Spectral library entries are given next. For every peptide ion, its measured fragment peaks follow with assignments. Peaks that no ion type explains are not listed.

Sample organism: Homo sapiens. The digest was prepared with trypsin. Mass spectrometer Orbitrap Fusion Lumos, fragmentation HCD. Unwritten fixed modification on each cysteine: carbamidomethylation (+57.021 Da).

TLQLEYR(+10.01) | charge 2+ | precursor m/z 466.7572
136.076 77 imm(Y)
185.128 30 y1
187.145 100 a2
197.129 22 b2-H2O
215.140 21 b2
348.192 25 y2
350.688 16 y5-H2O²⁺
477.236 15 y3
590.322 32 y4
700.364 14 y5-H2O
701.356 23 y5-NH3
718.379 81 y5
Confidence: 99%

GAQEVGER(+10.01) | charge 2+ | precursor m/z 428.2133
129.066 23 b2
159.077 3 internal GE-CO
185.128 37 y1
187.072 6 internal GE
200.104 6 internal AQ
229.130 3 a3
230.114 5 internal QE-CO
235.634 7 y4²⁺
240.099 7 b3-NH3
257.126 12 b3
258.110 12 internal QE
314.171 5 y2
355.181 59 y6-H2O²⁺
371.193 95 y3
386.169 6 b4
419.214 4 prec-H2O²⁺
470.262 88 y4
581.293 19 y5-H2O
599.306 100 y5
709.350 9 y6-H2O
710.339 52 y6-NH3
727.365 42 y6
Confidence: 99%

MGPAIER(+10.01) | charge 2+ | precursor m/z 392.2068
185.127 100 y1
189.069 7 b2
226.119 7 internal GPA
298.175 30 y5²⁺
314.171 13 y2
427.255 25 y3
498.291 56 y4
595.345 28 y5
652.367 72 y6
Confidence: 99%

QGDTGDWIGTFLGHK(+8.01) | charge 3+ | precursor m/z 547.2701
110.071 5 imm(H)
120.080 23 imm(F)
131.082 5 internal TG-CO
137.116 4 y1-H2O
159.078 6 internal TG
159.091 34 imm(W)
169.060 4 b2-NH3
186.087 5 b2
292.185 6 y2
349.208 15 y3
384.219 7 y7²⁺
462.294 8 y4
556.199 24 b6-H2O
574.213 8 b6
609.362 14 y5
619.833 5 y11²⁺
710.405 11 y6
742.284 21 b7-H2O
749.419 16 y7-H2O
760.290 13 b7
767.431 100 y7
880.516 18 y8
Confidence: 99%